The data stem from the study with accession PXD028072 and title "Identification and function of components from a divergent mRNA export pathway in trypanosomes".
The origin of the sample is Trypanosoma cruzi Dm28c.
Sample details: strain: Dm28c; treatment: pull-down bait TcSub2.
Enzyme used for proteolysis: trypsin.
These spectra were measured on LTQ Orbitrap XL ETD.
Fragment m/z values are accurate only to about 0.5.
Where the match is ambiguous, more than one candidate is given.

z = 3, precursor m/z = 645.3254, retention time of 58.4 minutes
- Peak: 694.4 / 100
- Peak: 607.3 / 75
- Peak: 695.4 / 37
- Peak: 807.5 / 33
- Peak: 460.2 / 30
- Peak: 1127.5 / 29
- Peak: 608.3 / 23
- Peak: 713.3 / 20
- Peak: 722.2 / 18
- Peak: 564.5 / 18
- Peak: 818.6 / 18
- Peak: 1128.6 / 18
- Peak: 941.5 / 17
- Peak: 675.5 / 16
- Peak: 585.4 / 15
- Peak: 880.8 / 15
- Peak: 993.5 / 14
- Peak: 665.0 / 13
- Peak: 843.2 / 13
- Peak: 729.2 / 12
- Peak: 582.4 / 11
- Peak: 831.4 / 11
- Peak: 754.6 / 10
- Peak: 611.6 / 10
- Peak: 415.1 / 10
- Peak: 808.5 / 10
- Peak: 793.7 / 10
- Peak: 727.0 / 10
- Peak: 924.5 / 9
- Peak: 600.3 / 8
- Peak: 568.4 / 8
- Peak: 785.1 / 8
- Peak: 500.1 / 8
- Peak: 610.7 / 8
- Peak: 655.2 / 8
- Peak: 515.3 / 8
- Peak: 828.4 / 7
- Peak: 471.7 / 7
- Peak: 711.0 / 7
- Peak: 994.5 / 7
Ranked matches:
1) GLQQSAQDIGEISFDAVR | 99%
PTMs: none | Molecular formula: C82H132N24O30 | Precursor error: +0.1 ppm | Intensity explained: 74% | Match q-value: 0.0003 | Taxon: Trypanosoma cruzi | Observed mass: 1932.954 Da
What each peak is:
y6: 694.4
y5: 607.3
y6 13C: 695.4
y7: 807.5
y4: 460.2
b11: 1127.5
y5 13C: 608.3
b7: 713.3
b11++: 564.5
y15++: 818.6
b11 13C: 1128.6
b9: 941.5
y12++: 675.5
b6: 585.4
y9: 993.5
y14++: 754.6
y7 13C: 808.5
b6-NH3: 568.4
b13-H2O++: 655.2
b8: 828.4
b9++: 471.7
y13++: 711.0
y9 13C: 994.5